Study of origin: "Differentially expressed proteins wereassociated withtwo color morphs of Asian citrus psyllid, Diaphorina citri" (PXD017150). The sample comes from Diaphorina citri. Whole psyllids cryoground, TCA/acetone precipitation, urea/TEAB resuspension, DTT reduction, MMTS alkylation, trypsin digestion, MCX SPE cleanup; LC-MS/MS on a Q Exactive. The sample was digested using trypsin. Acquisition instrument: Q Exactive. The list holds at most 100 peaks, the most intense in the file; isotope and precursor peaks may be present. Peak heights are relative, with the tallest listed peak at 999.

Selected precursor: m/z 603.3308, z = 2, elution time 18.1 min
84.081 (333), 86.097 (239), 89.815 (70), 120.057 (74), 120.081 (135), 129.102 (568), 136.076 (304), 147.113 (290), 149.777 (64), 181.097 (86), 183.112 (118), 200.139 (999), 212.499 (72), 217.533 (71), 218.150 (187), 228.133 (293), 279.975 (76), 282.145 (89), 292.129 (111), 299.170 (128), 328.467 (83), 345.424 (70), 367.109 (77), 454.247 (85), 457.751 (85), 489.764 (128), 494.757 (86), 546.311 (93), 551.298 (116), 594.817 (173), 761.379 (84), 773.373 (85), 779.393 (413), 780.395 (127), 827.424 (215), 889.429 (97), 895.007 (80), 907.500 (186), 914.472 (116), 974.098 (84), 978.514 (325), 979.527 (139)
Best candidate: NIAKGEEFVAK (very high, 99%)
Mods: none
Molecular formula: C54H88N14O17
Calculated mass: 1204.6452 Da
Error: +1.5 ppm
Backbone bonds with an ion: 7 of 10
Protein match: Malate dehydrogenase, mitochondrial (LOC103509286, A0A3Q0IXQ7)
Observed mass: 1204.647 Da
Assignments:
ion	m/z
y1+	147.11
y2+	218.15
y7+	779.39
y8++	454.25
y9+	978.51
y9++	489.76
y10++	546.31
b2+	228.13
b3+	299.17
b8+	889.43
b9++	494.76
y1-H2O+	129.10
y7-H2O+	761.38
b3-NH3+	282.15
a2+	200.14
precursor-NH3++	594.82
Imm-K-NH3	84.08
Imm-L/I	86.10
Imm-F	120.08
y7+ iso1	780.40